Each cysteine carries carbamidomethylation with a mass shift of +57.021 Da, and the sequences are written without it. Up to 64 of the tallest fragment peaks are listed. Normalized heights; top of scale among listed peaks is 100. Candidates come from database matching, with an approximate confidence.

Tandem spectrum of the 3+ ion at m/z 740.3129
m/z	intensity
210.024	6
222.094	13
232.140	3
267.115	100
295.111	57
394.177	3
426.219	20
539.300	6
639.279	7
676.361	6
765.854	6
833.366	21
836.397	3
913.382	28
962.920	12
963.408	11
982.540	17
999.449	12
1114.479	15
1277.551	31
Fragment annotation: y2 +GR (232.140), y4 +GH (426.219), y5 +L (539.300), y6 +H (676.361), y7 +C (836.397), y8 +Y (999.449), y9 +D (1114.479), y10 +Y (1277.551), y10 2+ (639.279), y14 2+ (833.366), y15 2+ +C (913.382), y16 2+ +V (962.920), b2 +MY (295.111), b3 +V (394.177), a2 (267.115)
Potential peptides:
* MYVCGMTVYDYCHLGHGR: high, 99%
Chemical formula: C95H139N27O27S4
Monoisotopic mass: 2217.9217 Da
Mass error: -2.2 ppm
Explained intensity: 86%
Backbone bonds with an ion: 11 of 17
Protein: Cysteine--tRNA ligase (cysS, Q88IU4)
Residues: 25-42
Protein's organism: Pseudomonas putida
Measured neutral mass: 2217.917 Da

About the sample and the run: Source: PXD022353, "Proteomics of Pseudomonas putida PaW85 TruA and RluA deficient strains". Species of origin: Pseudomonas putida KT2440. Sample conditions: strain: PaW85 (KT2440 isogenic); material: whole cells; genotype: truA deletion; medium: M9 glucose + casamino acids; time: mid-log phase. Peptides were produced with trypsin as the protease. Acquired on LTQ Orbitrap XL.